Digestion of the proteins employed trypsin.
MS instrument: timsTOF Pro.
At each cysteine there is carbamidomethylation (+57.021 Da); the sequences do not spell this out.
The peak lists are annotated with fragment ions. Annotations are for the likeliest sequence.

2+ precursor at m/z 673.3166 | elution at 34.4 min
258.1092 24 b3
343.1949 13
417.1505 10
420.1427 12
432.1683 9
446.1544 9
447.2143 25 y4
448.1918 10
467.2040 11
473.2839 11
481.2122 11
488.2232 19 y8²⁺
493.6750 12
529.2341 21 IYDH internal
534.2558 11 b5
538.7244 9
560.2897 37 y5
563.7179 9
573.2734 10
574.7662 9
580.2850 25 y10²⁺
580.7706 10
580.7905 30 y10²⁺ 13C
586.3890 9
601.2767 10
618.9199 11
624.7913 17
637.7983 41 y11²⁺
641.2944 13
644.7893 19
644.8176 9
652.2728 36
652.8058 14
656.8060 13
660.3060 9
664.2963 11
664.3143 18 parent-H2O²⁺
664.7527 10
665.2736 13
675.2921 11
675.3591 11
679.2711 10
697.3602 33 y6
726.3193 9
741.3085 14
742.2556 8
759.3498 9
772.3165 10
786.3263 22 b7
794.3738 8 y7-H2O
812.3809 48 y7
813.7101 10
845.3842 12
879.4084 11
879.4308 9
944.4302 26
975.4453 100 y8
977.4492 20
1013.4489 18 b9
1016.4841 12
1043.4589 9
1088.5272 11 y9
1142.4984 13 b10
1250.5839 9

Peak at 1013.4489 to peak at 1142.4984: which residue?
The gap equals 129.0495 and corresponds to glutamate (E), which has a residue mass of 129.0426.

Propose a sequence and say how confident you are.
ADAIYDHINEGK
Match confidence: 0.99